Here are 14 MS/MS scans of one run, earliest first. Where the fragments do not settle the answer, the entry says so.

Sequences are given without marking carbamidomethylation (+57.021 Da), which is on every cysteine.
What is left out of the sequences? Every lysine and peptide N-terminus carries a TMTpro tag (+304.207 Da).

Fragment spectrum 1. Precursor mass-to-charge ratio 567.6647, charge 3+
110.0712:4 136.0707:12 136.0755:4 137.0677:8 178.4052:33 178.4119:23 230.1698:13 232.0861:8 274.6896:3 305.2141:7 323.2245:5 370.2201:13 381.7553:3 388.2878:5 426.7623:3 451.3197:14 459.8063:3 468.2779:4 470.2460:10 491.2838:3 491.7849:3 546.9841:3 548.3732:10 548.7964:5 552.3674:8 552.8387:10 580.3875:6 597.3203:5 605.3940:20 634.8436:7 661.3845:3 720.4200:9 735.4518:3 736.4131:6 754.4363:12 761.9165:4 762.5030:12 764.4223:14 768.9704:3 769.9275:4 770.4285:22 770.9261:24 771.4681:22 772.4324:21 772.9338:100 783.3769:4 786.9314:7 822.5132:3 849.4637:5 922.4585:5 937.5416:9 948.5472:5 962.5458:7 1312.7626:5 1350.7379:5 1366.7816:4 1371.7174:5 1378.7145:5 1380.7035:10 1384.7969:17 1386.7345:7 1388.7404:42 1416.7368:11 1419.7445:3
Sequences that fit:
#1 YEGERPLTK, 80%
Fragment annotation:
- Y immonium, 136.0755
- whole tag, 305.2141
- y4²⁺, 381.7553
- y1, 451.3197
- y5²⁺, 459.8063
- b1, 468.2779
- b5²⁺, 470.2460
- y2, 552.3674
- y7²⁺, 552.8387
- b2, 597.3203
- y4, 762.5030
- b4, 783.3769
- b5-NH3, 922.4585

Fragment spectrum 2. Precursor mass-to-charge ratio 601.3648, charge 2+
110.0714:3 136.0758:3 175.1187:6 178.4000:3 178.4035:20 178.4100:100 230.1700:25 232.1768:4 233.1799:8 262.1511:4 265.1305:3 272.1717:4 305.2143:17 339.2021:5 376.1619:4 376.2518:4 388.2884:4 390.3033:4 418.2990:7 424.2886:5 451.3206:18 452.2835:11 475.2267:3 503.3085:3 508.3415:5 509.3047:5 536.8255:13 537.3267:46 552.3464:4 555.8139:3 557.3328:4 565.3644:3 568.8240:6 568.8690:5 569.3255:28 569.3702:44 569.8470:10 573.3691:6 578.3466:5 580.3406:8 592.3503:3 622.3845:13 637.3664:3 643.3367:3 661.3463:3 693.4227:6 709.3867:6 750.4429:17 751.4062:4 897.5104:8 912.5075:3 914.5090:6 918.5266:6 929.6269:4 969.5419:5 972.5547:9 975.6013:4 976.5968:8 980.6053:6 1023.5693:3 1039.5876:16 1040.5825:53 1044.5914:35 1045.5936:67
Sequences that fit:
#1 FGAGGGK, 90%
Fragment annotation:
- whole tag, 305.2143
- a1, 424.2886
- y1, 451.3206
- b1, 452.2835
- y2, 508.3415
- b2, 509.3047
- a3, 552.3464
- y3, 565.3644
- b3, 580.3406
- y4, 622.3845
- b4, 637.3664
- y5, 693.4227
- y6, 750.4429
- b6, 751.4062

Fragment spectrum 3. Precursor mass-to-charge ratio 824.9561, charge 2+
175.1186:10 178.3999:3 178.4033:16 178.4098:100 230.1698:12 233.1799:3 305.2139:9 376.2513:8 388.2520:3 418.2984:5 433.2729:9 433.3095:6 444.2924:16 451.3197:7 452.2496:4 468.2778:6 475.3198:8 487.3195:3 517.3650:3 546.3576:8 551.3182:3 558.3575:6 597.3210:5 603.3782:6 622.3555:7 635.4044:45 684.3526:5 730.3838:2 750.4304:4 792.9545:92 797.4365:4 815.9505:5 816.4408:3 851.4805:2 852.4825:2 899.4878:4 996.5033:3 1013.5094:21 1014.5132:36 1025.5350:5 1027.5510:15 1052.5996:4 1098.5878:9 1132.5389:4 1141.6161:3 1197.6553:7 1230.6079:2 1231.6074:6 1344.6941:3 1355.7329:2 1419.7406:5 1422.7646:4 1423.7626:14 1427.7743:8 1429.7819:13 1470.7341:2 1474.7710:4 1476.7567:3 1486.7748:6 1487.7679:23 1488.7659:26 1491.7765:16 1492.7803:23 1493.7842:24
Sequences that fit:
#1 M(+15.99)VAPVTGNDVGIR, 75%
Fragment annotation:
- y1, 175.1186
- whole tag, 305.2139
- y4, 444.2924
- b1, 452.2496
- b2-CH4SO, 487.3195
- b2, 551.3182
- b3-CH4SO, 558.3575
- b3, 622.3555
- y7, 730.3838
- parent-CH4SO²⁺, 792.9545
- parent-H2O²⁺, 815.9505
- parent-NH3²⁺, 816.4408
- y10, 1027.5510
- y11, 1098.5878
- b9-CH4SO, 1141.6161
- y12, 1197.6553

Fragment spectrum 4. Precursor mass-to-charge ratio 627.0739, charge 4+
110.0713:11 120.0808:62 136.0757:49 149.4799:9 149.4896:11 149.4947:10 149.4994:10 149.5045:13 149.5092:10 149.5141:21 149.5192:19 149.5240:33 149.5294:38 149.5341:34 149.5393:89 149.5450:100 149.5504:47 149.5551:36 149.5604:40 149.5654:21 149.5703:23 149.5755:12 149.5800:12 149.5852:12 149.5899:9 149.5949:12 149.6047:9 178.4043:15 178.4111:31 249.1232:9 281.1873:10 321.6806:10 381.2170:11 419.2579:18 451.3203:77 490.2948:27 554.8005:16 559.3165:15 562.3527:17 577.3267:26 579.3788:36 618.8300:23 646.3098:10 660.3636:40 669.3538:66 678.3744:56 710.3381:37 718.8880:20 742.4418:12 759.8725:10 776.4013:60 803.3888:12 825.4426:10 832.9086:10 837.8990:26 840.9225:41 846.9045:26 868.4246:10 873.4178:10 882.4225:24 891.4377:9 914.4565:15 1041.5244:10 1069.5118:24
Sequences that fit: no peptide assigned

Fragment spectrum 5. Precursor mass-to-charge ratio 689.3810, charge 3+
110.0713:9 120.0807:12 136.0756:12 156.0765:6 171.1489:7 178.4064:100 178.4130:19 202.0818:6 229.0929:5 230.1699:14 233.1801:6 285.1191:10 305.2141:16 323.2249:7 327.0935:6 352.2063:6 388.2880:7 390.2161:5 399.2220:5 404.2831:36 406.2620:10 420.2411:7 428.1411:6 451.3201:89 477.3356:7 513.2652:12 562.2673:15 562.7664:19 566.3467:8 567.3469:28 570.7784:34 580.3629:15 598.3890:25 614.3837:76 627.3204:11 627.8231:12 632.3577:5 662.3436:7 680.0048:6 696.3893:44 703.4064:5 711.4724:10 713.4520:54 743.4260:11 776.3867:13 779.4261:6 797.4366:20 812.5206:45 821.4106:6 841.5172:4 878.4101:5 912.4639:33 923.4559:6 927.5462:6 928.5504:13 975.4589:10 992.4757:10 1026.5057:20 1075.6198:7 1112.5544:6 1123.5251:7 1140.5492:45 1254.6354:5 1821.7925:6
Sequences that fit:
#1 VYETDNNIVVYK with an M+1 precursor, 85%
Fragment annotation:
- Y immonium, 136.0756
- NN internal, 229.0929
- whole tag, 305.2141
- b1, 404.2831
- y1, 451.3201
- b2, 567.3469
- y2, 614.3837
- b3, 696.3893
- y3, 713.4520
- b4-H2O, 779.4261
- b4, 797.4366
- y4, 812.5206
- b5, 912.4639
- b6, 1026.5057
- a7, 1112.5544
- b7-NH3, 1123.5251
- b7, 1140.5492

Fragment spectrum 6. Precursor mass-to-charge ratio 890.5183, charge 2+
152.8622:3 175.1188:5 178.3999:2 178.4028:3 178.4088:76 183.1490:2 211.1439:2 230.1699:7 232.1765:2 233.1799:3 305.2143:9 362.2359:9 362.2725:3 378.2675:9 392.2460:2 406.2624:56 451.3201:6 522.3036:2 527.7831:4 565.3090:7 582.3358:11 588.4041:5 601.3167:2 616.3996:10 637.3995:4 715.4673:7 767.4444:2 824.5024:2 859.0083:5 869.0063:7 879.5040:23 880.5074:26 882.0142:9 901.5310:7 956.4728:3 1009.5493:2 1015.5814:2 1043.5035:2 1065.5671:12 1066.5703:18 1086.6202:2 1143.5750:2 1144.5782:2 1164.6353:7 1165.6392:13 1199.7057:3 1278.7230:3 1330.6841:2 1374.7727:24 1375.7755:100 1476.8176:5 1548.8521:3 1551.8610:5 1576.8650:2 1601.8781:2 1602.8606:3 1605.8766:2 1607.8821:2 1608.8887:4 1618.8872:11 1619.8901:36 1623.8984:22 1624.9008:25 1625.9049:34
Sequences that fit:
#1 TPIVGQ(+0.98)PSIPGGPVR, 80%
Fragment annotation:
- y1, 175.1188
- whole tag, 305.2143
- a1, 378.2675
- b1, 406.2624
- y6-NH3, 565.3090
- y6, 582.3358
- a3, 588.4041
- b3, 616.3996
- b4, 715.4673
- y9, 879.5040
- y9 iso1, 880.5074
- b6, 901.5310
- y11, 1065.5671
- y12, 1164.6353
- b10-NH3, 1278.7230
- y14, 1374.7727

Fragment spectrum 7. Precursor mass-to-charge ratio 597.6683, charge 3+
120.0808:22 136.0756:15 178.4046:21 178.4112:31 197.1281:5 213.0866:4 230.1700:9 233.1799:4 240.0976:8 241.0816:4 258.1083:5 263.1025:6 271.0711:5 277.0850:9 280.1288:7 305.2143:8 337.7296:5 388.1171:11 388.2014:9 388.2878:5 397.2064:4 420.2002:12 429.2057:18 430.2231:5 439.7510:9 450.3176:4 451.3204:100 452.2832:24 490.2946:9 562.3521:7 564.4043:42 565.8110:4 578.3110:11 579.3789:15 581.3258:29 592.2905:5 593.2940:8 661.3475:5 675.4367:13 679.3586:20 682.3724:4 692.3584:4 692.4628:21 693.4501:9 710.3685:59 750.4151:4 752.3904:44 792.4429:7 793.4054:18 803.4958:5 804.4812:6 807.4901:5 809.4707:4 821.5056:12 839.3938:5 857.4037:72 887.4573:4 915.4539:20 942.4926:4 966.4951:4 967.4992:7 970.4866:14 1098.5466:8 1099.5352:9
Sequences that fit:
#1 FEEM(+15.99)IQ(+0.98)QIK, 60%
#2 FEEM(+15.99)IQQ(+0.98)IK, 40%
Fragment annotation, assuming the first:
- F immonium, 120.0808
- Q(+0.98)Q internal, 258.1083
- EM(+15.99) internal, 277.0850
- whole tag, 305.2143
- y1, 451.3204
- b1, 452.2832
- y2, 564.4043
- b2, 581.3258
- y8-H2O²⁺, 661.3475
- y3-NH3, 675.4367
- a3, 682.3724
- b3-H2O, 692.3584
- y3, 692.4628
- b3, 710.3685
- b4-CH4SO, 793.4054
- y4-H2O, 803.4958
- y4-NH3, 804.4812
- y4, 821.5056
- b4-H2O, 839.3938
- b4, 857.4037
- a5, 942.4926
- b5, 970.4866
- b6, 1099.5352

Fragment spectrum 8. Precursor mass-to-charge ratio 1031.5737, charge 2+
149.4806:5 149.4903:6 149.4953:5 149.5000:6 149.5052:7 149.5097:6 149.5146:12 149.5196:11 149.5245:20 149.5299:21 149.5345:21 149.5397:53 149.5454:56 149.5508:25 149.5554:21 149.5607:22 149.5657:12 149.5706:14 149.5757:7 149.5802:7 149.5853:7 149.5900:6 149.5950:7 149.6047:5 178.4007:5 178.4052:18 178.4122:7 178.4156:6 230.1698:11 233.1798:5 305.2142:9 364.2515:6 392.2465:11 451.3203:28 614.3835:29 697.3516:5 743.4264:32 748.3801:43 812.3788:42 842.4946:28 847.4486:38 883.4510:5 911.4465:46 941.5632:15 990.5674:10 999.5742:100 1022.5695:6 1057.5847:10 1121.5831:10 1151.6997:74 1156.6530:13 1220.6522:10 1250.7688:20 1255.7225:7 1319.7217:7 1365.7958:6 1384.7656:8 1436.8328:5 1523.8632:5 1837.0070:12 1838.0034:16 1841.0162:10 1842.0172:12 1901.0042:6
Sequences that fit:
#1 SM(+15.99)SADVPLVVEYK, 99%
Fragment annotation:
- whole tag, 305.2142
- a1, 364.2515
- b1, 392.2465
- y1, 451.3203
- y2, 614.3835
- b4, 697.3516
- y3, 743.4264
- b5-CH4SO, 748.3801
- b5, 812.3788
- y4, 842.4946
- b6-CH4SO, 847.4486
- a6, 883.4510
- b6, 911.4465
- y5, 941.5632
- parent-CH4SO²⁺, 999.5742
- parent-H2O²⁺, 1022.5695
- b8-CH4SO, 1057.5847
- b8, 1121.5831
- y7, 1151.6997
- b9-CH4SO, 1156.6530
- b9, 1220.6522
- y8, 1250.7688
- b10-CH4SO, 1255.7225
- b10, 1319.7217
- y9, 1365.7958
- b11-CH4SO, 1384.7656
- y10, 1436.8328
- y11, 1523.8632

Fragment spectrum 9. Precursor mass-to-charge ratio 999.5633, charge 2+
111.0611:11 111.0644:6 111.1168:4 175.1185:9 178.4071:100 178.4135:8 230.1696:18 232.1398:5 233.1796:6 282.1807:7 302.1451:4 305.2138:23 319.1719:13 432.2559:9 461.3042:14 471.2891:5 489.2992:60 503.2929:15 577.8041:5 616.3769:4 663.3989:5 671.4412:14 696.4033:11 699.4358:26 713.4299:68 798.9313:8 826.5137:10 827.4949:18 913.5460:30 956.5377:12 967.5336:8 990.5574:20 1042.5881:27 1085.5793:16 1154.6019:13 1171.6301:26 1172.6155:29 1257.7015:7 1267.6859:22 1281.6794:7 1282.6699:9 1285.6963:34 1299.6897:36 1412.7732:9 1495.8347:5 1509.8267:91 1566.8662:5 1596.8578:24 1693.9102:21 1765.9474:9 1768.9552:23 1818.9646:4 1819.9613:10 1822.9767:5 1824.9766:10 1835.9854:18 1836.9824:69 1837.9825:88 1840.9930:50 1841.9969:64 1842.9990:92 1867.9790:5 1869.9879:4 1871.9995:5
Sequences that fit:
#1 PSPIQEESIPIALSGR, 99%
Fragment annotation:
- y1, 175.1185
- y2, 232.1398
- PIA internal, 282.1807
- y3-NH3, 302.1451
- whole tag, 305.2138
- y3, 319.1719
- y4, 432.2559
- a2, 461.3042
- b2-H2O, 471.2891
- b2, 489.2992
- y5, 503.2929
- y11-NH3²⁺, 577.8041
- y6, 616.3769
- a4, 671.4412
- y7-NH3, 696.4033
- b4, 699.4358
- y7, 713.4299
- y15²⁺, 798.9313
- y8, 826.5137
- b5, 827.4949
- y9, 913.5460
- b6, 956.5377
- parent-H2O²⁺, 990.5574
- y10, 1042.5881
- b7, 1085.5793
- b8-H2O, 1154.6019
- y11, 1171.6301
- b8, 1172.6155
- a9, 1257.7015
- b9-H2O, 1267.6859
- y12-H2O, 1281.6794
- y12-NH3, 1282.6699
- b9, 1285.6963
- y12, 1299.6897
- y13, 1412.7732
- b11, 1495.8347
- y14, 1509.8267
- b12, 1566.8662
- y15, 1596.8578

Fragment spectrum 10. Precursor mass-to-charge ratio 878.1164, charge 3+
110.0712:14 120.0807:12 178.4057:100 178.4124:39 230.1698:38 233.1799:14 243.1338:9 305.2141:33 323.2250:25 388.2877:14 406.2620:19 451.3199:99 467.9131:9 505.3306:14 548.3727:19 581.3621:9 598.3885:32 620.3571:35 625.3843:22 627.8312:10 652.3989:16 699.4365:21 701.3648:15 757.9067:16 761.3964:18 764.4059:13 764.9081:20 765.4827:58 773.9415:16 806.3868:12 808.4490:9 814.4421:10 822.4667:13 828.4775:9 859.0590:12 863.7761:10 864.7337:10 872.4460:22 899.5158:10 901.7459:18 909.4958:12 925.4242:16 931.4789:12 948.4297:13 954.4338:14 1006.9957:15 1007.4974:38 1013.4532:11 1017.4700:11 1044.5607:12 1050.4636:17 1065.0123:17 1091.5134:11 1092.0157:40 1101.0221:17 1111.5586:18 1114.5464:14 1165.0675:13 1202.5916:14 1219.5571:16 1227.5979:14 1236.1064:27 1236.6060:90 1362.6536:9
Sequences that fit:
#1 TVDFTQDSNYLLTGGQDK plus a sodium ion in place of a proton (+21.982 Da), site not determined, 40%
Fragment annotation:
- F immonium, 120.0807
- whole tag, 305.2141
- b1, 406.2620
- y1, 451.3199
- b2, 505.3306
- b3, 620.3571
- y11²⁺, 761.3964
- parent-NH3³⁺, 872.4460
- y6, 931.4789
- y15²⁺, 1006.9957
- y7, 1044.5607
- b7, 1111.5586

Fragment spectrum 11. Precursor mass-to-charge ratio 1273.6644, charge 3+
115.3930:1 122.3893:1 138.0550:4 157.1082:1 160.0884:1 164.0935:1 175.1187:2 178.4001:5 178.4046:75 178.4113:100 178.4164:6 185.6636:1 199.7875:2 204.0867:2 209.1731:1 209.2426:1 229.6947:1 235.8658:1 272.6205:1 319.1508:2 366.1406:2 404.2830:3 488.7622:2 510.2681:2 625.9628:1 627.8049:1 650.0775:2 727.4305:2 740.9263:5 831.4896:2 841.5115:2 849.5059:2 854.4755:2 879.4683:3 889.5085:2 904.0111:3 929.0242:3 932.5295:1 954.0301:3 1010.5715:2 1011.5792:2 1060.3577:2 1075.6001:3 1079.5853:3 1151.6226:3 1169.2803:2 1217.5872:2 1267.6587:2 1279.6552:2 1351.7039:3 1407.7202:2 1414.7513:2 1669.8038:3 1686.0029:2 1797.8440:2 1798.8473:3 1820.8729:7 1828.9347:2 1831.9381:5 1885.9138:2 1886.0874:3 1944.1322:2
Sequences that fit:
#1 VEGQLGCKPEVTIECTGAEASIQAGIYATR with an M+2 precursor, 90%
Fragment annotation:
- y1-H2O, 157.1082
- y1, 175.1187
- b1, 404.2830
- y4, 510.2681
- b8²⁺, 740.9263
- b5, 831.4896
- y8, 879.4683
- b12²⁺, 954.0301
- b13²⁺, 1010.5715
- y10, 1079.5853
- y12, 1279.6552
- y14, 1407.7202
- y17, 1797.8440
- y17 iso1, 1798.8473

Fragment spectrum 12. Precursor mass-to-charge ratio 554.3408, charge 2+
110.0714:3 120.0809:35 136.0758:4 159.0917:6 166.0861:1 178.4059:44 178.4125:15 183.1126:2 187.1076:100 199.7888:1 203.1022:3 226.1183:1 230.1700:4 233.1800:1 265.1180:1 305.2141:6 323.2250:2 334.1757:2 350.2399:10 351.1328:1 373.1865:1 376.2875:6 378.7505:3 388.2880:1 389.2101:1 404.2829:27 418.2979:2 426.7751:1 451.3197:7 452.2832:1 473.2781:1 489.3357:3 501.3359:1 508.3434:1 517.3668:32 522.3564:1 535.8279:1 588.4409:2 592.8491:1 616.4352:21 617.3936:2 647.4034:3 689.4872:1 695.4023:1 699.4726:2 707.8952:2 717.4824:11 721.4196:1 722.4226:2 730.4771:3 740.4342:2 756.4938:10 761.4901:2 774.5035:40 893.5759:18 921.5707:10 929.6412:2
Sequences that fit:
#1 VLVTGFPA, 99%
Fragment annotation:
- F immonium, 120.0809
- y2, 187.1076
- whole tag, 305.2141
- y3, 334.1757
- y4-H2O, 373.1865
- a1, 376.2875
- b1, 404.2829
- b2, 517.3668
- a3, 588.4409
- b3, 616.4352
- a4, 689.4872
- b4-H2O, 699.4726
- b4, 717.4824
- b5-H2O, 756.4938
- b5, 774.5035
- a6, 893.5759
- b6, 921.5707

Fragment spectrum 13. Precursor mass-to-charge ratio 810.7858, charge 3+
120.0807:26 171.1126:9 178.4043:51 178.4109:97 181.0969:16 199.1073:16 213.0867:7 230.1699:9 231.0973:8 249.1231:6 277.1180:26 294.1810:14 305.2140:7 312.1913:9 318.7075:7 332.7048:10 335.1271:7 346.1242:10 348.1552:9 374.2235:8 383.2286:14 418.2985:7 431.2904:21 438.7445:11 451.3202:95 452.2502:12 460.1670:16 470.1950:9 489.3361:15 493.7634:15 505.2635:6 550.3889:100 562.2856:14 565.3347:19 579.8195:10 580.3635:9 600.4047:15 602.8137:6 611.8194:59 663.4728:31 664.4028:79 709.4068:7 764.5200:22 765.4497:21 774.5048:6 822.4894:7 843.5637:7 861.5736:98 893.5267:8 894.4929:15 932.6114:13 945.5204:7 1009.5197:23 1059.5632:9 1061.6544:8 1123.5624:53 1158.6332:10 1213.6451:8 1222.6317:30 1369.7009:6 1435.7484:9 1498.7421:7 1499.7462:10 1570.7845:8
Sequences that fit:
#1 M(+15.99)LVTEDNVFEAPTIVK, 99%
Fragment annotation:
- F immonium, 120.0807
- PT-CO internal, 171.1126
- PT-H2O internal, 181.0969
- PT internal, 199.1073
- TE-H2O internal, 213.0867
- TE internal, 231.0973
- FE-CO internal, 249.1231
- FE internal, 277.1180
- PTI-H2O internal, 294.1810
- whole tag, 305.2140
- PTI internal, 312.1913
- TED internal, 346.1242
- FEA internal, 348.1552
- APTI internal, 383.2286
- y5²⁺, 431.2904
- y1, 451.3202
- b1, 452.2502
- TEDN internal, 460.1670
- y2, 550.3889
- b2, 565.3347
- b3-CH4SO, 600.4047
- y3, 663.4728
- b3, 664.4028
- y4, 764.5200
- b4, 765.4497
- y5-H2O, 843.5637
- y5, 861.5736
- b5, 894.4929
- y6, 932.6114
- b6-CH4SO, 945.5204
- b6, 1009.5197
- b7-CH4SO, 1059.5632
- y7, 1061.6544
- b7, 1123.5624
- b8-CH4SO, 1158.6332
- b8, 1222.6317
- b9, 1369.7009
- b10, 1498.7421
- b10 iso1, 1499.7462

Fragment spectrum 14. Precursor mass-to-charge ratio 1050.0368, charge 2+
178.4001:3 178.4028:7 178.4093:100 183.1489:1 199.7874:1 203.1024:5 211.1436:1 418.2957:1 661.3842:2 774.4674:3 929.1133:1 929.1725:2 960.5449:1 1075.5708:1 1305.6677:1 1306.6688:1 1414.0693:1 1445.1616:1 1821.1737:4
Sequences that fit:
#1 LENIWDETPLYFAPS, 90%
Fragment annotation:
- y2, 203.1024
- b1, 418.2957
- b3, 661.3842
- b4, 774.4674
- b5, 960.5449
- b6, 1075.5708
- b8, 1305.6677
- b8 iso1, 1306.6688

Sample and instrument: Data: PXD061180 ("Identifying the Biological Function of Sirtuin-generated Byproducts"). The sample originates from Homo sapiens. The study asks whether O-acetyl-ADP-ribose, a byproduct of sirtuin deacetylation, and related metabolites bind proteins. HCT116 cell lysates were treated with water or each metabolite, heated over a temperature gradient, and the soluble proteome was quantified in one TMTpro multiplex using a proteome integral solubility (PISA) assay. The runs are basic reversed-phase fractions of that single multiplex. Sample conditions: strain: HCT116; material: cell lysate; extract: soluble fraction after 48-58 °C heat gradient; multiplexed treatments: water control, O-acetyl-ADP-ribose, ADP-ribose, nicotinamide, NAD, AMP (1 mM each). Proteins were proteolysed with trypsin. Which instrument and fragmentation? Orbitrap Fusion Lumos and HCD.